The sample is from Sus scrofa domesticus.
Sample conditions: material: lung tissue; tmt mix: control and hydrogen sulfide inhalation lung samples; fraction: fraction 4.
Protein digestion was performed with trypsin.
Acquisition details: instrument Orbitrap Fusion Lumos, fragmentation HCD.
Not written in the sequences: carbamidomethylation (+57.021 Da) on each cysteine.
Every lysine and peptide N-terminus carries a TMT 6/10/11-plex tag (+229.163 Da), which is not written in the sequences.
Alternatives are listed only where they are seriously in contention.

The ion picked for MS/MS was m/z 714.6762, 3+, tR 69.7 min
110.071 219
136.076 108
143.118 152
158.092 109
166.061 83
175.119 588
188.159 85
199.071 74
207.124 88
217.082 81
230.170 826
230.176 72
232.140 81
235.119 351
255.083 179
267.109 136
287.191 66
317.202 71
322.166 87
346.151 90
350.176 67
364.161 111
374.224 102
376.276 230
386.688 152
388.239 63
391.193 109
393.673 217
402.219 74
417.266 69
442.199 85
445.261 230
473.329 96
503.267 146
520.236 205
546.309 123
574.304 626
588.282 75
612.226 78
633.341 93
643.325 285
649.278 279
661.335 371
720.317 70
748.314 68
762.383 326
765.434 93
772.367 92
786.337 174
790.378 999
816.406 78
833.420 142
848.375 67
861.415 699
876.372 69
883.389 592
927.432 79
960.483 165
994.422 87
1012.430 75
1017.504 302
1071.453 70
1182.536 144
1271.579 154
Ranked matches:
#1 GSAESEAVGIEPHEETDR - high
Molecular formula: C85[13C]4H141N24[15N]O36; Monoisotopic mass: 2141.0076 Da; Precursor mass error: -0.4 ppm; Precursor neutral mass: 2141.007 Da; Stretches of unproven order: T16-D17
Assignments:
mz,ion
175.12,y1 +R
391.19,y3 +TD
520.24,y4 +E
649.28,y5 +E
786.34,y6 +H
393.67,y6^2
883.39,y7 +P
442.20,y7^2
1012.43,y8 +E
1182.54,y10 +GI
287.19,b1 +G
374.22,b2 +S
445.26,b3 +A
574.30,b4 +E
661.34,b5 +S
790.38,b6 +E
861.42,b7 +A
960.48,b8 +V
1017.50,b9 +G
158.09,y1-NH3
994.42,y8-H2O
643.33,b5-H2O
772.37,b6-H2O
417.27,a3
546.31,a4
633.34,a5
762.38,a6
833.42,a7
199.07,int ES-H2O
207.12,int PH-CO
217.08,int ES
235.12,int PH
267.11,int HE
346.15,int EPH-H2O
364.16,int EPH
110.07,imm(H)
230.17,cleaved tag